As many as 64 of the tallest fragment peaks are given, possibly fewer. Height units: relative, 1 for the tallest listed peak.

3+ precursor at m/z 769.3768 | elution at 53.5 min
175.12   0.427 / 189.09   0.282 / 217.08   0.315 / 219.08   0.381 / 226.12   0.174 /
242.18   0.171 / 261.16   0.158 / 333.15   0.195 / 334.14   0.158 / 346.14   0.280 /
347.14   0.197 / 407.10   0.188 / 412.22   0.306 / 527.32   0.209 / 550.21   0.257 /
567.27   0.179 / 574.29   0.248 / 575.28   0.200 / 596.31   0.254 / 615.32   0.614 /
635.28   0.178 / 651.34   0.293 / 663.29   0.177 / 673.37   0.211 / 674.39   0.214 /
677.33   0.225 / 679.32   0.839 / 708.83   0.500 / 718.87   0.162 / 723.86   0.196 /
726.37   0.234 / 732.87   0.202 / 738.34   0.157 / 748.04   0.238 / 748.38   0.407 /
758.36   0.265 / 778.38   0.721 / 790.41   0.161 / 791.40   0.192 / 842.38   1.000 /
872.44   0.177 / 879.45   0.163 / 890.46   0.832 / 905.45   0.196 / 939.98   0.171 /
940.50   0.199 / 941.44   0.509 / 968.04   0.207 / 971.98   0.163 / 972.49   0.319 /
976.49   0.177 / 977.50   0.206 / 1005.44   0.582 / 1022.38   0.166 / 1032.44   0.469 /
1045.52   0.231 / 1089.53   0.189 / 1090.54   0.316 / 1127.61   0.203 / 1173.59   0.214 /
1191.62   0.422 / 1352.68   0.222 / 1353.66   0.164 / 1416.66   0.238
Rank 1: DTFGELKVPADKYYGAQTM(+15.99)R
Estimated confidence: 99%
Modified residues: oxidation on M19; Chemical formula: C102H156N26O33S; Mass error: +1.6 ppm; Share of listed intensity explained: 63%; Backbone bonds with an ion: 11 of 19; Neutral mass: 2305.109 Da; Order not fixed by the main ion series: D1-T2, G4-E5, P9-D11, G15-M19
Fragment matches: 175.12 y1, 189.09 a2, 217.08 b2, 242.18 int LK, 334.14 int FGE, 346.14 b3-H2O, 412.22 int PADK, 550.21 b5, 567.27 y9 2+, 575.28 int PADKY, 615.32 y6-CH4SO, 651.34 b12 2+, 663.29 b6, 679.32 y6, 708.83 y12 2+, 723.86 b13-H2O 2+, 732.87 b13 2+, 738.34 int PADKYY, 748.04 precursor-CH4SO 3+, 748.38 precursor-CH4SO 3+ 13C, 758.36 y13 2+, 778.38 y7-CH4SO, 791.40 b7, 842.38 y7, 872.44 b8-H2O, 890.46 b8, 941.44 y8-CH4SO, 971.98 y17 2+, 972.49 y17 2+ 13C, 1005.44 y8, 1045.52 y18 2+, 1173.59 b11, 1416.66 y12

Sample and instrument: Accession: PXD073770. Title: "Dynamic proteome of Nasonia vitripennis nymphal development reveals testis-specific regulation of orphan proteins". The sample is from Nasonia vitripennis. Digestion protease: trypsin. Instrument | Q Exactive HF.